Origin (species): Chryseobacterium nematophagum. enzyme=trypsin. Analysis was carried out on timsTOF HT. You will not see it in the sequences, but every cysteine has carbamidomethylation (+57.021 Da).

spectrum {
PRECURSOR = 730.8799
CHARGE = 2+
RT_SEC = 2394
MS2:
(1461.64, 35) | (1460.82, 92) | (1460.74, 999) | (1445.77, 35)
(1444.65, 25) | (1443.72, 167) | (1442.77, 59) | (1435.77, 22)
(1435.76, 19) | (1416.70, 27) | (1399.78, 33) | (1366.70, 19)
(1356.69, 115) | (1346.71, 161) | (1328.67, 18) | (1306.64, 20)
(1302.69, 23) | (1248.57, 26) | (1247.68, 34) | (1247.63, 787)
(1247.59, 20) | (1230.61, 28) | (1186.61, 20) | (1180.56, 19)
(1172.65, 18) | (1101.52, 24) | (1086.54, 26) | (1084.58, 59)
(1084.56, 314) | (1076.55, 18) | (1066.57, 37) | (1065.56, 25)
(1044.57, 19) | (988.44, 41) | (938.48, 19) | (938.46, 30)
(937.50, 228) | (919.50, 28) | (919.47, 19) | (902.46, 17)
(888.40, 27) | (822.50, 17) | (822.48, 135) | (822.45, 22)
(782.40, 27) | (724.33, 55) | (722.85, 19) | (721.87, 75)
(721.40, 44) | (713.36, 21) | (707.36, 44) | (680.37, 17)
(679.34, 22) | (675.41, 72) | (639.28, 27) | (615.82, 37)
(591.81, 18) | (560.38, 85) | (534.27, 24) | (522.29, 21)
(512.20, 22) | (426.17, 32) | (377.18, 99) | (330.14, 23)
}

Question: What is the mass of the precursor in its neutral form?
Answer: By the relation M = (m/z − 1.00728) × 2, M is 1459.745 Da.

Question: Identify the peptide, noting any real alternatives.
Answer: NVYFDFN[Deamidated]KATIK, probability 0.95

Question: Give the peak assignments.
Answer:
| m/z | ion |
|---|---|
| 377.18 | b(3) |
| 426.17 | internal YFD |
| 534.27 | y(9)-NH3++ |
| 560.38 | y(5) |
| 639.28 | b(5) |
| 675.41 | y(6) |
| 721.87 | prec-H2O++ |
| 822.48 | y(7) |
| 919.50 | y(8)-H2O |
| 937.50 | y(8) |
| 1066.57 | y(9)-H2O |
| 1084.56 | y(9) |
| 1230.61 | y(10)-NH3 |
| 1247.63 | y(10) |
| 1328.67 | y(11)-H2O |
| 1346.71 | y(11) |
| 1460.74 | prec |

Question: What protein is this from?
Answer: OmpA family protein (D1632_04170, A0A3M7LHT4), residues 353 to 364 (not unique: other genes encoding it, 1).

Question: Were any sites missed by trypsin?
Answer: Missed cleavage count: 1; located after K8.

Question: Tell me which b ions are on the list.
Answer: b3 and b5.